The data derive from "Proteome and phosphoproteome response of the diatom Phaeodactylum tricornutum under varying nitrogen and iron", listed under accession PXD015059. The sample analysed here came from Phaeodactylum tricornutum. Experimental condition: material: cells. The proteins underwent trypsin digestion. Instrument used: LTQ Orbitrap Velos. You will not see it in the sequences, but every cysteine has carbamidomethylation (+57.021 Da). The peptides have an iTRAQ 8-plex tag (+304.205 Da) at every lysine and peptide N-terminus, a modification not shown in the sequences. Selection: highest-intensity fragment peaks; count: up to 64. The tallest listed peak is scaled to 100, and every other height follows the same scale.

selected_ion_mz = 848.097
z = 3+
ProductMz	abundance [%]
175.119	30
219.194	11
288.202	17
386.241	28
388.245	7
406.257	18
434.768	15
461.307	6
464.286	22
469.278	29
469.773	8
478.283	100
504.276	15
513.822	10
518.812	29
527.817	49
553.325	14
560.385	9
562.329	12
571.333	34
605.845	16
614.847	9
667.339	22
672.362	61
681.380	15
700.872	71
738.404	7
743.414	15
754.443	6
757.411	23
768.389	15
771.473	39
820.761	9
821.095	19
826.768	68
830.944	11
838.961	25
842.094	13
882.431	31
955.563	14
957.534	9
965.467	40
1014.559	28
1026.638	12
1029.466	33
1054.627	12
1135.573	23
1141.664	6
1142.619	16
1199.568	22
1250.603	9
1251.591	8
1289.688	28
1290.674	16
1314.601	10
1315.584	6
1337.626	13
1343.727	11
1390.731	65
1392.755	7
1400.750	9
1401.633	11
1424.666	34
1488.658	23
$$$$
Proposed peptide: RVPNPSVSSDGIM(ox)NTYSELR
Conf.: 99%
Modified residues: oxidation on M13; Bond coverage: 17 of 19; Protein: Cell surface protein (PTTT1_LOCUS20250, A0A8J9T4P2); Protein's organism: Phaeodactylum tricornutum
Assignments:
  175.12 y1
  288.20 y2
  386.24 b4++
  434.77 b5++
  461.31 b1
  469.28 b6-H2O++
  469.77 b6-NH3++
  478.28 b6++
  504.28 y4
  518.81 b7-H2O++
  527.82 b7++
  560.39 b2
  562.33 b8-H2O++
  571.33 b8++
  605.85 b9-H2O++
  614.85 b9++
  667.34 y5
  672.36 b10++
  700.87 b11++
  754.44 b4-NH3
  757.41 b12++
  768.39 y6
  771.47 b4
  826.77 precursor-CH4SO+++
  830.94 b13++
  842.09 precursor-H2O+++
  882.43 y7
  955.56 b6
  965.47 y8-CH4SO
  1026.64 a7
  1029.47 y8
  1054.63 b7
  1135.57 y10-CH4SO
  1141.66 b8
  1199.57 y10
  1250.60 y11-CH4SO
  1314.60 y11
  1337.63 y12-CH4SO
  1343.73 b10
  1400.75 b11
  1401.63 y12
  1424.67 y13-CH4SO
  1488.66 y13